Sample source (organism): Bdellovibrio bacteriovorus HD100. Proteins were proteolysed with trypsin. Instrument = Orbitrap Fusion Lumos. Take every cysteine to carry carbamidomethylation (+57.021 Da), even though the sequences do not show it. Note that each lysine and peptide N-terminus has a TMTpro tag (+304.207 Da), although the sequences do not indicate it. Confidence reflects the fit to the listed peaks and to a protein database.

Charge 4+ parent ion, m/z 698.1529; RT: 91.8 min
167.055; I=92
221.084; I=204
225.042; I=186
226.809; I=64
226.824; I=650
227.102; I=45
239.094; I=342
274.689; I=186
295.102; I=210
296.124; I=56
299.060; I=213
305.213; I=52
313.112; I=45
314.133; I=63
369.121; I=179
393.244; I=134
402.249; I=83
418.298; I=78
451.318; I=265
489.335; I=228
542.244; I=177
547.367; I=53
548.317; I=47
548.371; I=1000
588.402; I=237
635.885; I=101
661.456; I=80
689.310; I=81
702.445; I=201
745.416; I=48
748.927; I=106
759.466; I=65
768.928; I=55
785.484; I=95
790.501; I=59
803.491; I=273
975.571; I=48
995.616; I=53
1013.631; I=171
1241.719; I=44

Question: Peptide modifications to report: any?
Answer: Nope.

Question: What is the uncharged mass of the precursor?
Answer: The expression (m/z − 1.00728) × 4 evaluates to 2788.582 Da.

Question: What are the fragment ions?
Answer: 227.102 is int. PE | 274.689 is y(2)²⁺ | 296.124 is int. PES-H2O | 305.213 is tag ion | 314.133 is int. PES | 418.298 is b(1) | 451.318 is y(1) | 489.335 is b(2) | 542.244 is int. PESLD | 548.371 is y(2) | 588.402 is b(3) | 661.456 is y(3) | 689.310 is int. PESLDF | 702.445 is b(4) | 785.484 is b(5)-H2O | 790.501 is y(4) | 803.491 is b(5) | 975.571 is y(6) | 995.616 is b(7)-H2O | 1013.631 is b(7)

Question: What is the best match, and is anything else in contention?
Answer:
- LAVNTPIPESLDFLNAELPK (near certain)

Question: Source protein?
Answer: Metallopeptidase (Bd3547, Q6MHJ4), residues 274 to 293.